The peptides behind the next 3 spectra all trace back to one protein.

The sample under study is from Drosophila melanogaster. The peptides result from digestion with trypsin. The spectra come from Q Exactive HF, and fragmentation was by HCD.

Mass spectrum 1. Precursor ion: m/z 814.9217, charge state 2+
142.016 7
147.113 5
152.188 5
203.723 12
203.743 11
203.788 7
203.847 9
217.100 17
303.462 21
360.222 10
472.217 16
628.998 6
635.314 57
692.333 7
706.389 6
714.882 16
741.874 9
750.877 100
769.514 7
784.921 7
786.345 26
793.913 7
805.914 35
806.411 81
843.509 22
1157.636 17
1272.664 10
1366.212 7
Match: AERDNAEIRVDNVK (prob. 99%)
Interpreted peaks:
* 147.113 = y1
* 360.222 = y3
* 843.509 = y7
* 1157.636 = y10
* 1272.664 = y11
* 714.882 = y12^2
* 472.217 = b4
* 786.345 = b7
* 635.314 = b11^2
* 692.333 = b12^2
* 741.874 = b13^2
* 805.914 = parent-H2O^2
* 806.411 = parent-NH3^2

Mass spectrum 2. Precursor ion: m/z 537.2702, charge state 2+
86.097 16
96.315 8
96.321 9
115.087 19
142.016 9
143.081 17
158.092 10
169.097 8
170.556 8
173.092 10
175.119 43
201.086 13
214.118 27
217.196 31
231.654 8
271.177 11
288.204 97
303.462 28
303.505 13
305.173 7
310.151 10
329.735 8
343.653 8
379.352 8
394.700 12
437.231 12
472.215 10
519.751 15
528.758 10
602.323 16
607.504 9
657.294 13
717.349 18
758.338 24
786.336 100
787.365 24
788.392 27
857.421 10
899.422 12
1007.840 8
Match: AERDNAEIR (prob. 99%)
Interpreted peaks:
* 175.119 = y1
* 288.204 = y2
* 602.323 = y5
* 717.349 = y6
* 437.231 = y7^2
* 201.086 = b2
* 472.215 = b4
* 657.294 = b6
* 786.336 = b7
* 899.422 = b8
* 158.092 = y1-NH3
* 271.177 = y2-NH3
* 173.092 = a2
* 758.338 = a7
* 528.758 = parent-NH3^2
* 86.097 = imm. L/I

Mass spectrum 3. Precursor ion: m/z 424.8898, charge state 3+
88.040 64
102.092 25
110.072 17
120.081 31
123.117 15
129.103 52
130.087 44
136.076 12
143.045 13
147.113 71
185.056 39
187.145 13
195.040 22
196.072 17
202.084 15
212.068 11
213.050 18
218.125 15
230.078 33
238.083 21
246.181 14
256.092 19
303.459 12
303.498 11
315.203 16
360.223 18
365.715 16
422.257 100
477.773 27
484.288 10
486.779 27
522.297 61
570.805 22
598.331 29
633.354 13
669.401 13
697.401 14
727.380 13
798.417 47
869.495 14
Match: DNAEIRVDNVK (prob. 99%)
Interpreted peaks:
* 147.113 = y1
* 246.181 = y2
* 360.223 = y3
* 365.715 = y6^2
* 422.257 = y7^2
* 486.779 = y8^2
* 522.297 = y9^2
* 230.078 = b2
* 798.417 = b7
* 129.103 = y1-H2O
* 130.087 = y1-NH3
* 477.773 = y8-H2O^2
* 570.805 = y10-NH3^2
* 212.068 = b2-H2O
* 213.050 = b2-NH3
* 88.040 = a1
* 202.084 = a2
* 484.288 = IRVD internal

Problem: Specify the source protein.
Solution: T-complex protein 1 subunit eta (CCT7, Q9VHL2).

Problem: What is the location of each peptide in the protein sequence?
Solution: AERDNAEIR (247-255), AERDNAEIRVDNVK (247-260), DNAEIRVDNVK (250-260).

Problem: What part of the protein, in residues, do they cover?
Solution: That is 14 of 544 residues, so 3%.